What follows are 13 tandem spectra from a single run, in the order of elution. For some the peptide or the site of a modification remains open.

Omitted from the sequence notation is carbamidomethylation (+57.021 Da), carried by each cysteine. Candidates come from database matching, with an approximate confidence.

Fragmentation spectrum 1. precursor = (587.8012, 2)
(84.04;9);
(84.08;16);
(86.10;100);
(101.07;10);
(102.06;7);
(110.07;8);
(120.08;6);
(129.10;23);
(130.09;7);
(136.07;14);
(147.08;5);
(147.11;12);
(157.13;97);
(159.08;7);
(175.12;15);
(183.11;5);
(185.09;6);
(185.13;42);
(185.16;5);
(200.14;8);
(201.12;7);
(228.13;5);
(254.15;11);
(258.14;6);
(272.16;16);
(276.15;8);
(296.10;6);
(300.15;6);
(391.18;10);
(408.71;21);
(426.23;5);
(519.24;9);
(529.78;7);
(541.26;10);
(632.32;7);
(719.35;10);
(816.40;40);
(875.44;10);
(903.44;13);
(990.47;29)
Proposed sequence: no peptide assigned

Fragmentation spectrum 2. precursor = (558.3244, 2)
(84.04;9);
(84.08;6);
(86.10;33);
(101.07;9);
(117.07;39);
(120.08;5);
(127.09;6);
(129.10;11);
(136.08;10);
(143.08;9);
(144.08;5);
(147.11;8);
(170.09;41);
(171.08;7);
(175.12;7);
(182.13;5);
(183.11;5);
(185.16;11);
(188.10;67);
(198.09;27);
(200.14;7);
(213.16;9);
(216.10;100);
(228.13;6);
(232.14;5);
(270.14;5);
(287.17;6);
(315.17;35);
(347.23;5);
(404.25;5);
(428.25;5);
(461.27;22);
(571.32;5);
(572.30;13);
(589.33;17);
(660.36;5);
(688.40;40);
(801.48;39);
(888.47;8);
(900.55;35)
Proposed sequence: no reliable match

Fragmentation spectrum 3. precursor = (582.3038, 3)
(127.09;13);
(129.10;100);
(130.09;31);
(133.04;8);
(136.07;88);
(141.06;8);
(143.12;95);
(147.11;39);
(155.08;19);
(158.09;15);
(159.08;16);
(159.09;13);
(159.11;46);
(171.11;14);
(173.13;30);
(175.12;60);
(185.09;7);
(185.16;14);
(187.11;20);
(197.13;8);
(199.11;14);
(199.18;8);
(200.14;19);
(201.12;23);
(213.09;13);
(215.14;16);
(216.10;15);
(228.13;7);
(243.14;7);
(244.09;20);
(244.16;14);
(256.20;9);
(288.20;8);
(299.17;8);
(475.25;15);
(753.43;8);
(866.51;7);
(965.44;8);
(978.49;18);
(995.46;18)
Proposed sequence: no reliable match

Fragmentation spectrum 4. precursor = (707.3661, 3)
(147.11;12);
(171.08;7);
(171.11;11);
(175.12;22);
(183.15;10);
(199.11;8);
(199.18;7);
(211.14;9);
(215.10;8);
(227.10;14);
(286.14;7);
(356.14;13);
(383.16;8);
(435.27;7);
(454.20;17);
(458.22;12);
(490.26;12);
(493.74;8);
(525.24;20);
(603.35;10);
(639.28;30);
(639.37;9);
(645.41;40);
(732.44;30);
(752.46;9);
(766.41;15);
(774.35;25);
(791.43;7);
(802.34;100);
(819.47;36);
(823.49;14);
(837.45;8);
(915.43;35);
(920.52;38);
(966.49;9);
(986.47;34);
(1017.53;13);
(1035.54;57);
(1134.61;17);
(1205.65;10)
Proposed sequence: unidentified

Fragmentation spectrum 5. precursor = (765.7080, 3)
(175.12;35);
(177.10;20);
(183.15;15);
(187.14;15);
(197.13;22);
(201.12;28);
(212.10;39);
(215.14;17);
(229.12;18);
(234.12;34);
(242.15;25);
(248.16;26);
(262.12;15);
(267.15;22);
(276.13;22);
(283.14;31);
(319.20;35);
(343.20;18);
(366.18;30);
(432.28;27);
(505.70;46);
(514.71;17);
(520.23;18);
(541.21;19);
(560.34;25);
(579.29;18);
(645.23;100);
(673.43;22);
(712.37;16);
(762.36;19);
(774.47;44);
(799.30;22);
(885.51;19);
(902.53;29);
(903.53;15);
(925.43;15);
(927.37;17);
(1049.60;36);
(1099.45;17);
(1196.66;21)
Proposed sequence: not identified

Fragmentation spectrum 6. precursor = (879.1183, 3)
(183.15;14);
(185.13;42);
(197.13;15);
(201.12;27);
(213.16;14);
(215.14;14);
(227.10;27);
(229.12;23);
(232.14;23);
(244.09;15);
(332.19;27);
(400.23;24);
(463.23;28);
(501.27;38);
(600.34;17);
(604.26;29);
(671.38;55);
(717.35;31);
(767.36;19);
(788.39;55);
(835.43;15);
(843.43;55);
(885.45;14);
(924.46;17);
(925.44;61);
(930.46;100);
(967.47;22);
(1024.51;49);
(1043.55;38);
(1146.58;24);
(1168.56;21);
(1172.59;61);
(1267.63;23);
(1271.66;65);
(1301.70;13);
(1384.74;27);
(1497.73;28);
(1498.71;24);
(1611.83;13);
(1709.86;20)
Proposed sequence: unknown

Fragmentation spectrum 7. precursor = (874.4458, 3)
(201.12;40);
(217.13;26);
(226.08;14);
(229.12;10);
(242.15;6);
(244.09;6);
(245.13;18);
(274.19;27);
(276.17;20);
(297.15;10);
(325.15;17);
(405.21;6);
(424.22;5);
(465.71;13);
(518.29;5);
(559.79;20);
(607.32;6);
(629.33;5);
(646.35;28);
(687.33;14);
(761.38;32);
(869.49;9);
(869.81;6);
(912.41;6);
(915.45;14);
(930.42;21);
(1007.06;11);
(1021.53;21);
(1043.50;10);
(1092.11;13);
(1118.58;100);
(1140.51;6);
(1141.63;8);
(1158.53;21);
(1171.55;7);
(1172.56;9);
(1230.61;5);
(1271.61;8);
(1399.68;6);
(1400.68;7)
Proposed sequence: unidentified

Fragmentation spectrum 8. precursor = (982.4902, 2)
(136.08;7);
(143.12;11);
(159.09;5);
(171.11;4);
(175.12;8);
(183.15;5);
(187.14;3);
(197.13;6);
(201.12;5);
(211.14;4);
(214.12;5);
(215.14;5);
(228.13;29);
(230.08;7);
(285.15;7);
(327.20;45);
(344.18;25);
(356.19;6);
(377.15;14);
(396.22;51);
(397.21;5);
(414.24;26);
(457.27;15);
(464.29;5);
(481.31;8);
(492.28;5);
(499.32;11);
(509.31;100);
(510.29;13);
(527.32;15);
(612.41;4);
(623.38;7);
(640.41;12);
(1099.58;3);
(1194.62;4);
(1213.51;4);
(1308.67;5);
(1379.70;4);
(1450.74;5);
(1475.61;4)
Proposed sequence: not identified

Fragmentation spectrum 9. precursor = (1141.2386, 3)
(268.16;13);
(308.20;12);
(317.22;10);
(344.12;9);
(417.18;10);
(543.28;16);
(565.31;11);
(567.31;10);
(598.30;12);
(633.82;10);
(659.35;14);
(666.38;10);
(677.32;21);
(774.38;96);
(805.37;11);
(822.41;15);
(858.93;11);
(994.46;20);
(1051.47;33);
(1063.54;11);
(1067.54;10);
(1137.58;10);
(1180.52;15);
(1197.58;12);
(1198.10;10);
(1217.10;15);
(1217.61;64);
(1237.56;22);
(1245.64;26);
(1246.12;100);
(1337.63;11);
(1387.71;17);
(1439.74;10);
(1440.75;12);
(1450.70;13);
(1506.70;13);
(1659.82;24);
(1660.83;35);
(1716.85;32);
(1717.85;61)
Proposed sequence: unknown

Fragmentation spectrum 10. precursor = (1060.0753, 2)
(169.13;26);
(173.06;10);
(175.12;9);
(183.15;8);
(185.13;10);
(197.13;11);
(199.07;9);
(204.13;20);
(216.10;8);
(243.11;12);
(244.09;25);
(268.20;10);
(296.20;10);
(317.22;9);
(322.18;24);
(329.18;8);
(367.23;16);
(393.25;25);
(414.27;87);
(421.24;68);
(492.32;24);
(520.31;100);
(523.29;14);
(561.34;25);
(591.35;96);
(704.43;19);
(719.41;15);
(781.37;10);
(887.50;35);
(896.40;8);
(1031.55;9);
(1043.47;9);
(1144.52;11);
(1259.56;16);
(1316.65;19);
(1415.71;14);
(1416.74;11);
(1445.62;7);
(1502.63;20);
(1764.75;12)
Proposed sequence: no reliable match

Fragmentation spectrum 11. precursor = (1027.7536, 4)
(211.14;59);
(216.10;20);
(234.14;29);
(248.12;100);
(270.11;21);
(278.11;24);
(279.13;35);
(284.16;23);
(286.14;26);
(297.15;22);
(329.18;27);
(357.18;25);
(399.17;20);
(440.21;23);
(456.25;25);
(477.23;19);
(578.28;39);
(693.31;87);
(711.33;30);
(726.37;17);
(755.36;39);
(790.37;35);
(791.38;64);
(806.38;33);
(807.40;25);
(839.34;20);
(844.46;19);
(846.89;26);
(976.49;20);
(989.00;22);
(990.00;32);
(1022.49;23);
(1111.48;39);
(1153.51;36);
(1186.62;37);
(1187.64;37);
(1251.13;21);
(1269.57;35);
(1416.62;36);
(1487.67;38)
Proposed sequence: unidentified

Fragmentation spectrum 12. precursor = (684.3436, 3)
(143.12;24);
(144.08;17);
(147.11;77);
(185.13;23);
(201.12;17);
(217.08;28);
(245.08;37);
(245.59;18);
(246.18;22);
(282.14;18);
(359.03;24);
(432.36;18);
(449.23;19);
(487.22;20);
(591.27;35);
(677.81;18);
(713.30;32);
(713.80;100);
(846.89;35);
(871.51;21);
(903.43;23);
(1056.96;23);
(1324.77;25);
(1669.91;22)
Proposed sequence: no reliable match

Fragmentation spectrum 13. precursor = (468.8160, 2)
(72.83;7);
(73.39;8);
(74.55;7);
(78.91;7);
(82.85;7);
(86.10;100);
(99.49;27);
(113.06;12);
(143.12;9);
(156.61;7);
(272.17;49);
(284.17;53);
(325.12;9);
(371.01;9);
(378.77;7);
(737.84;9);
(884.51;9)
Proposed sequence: not identified

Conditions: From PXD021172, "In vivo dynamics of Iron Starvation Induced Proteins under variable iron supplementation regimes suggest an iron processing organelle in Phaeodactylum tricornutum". Sample from Phaeodactylum tricornutum. Protease used: trypsin. Instrument: Q Exactive Plus.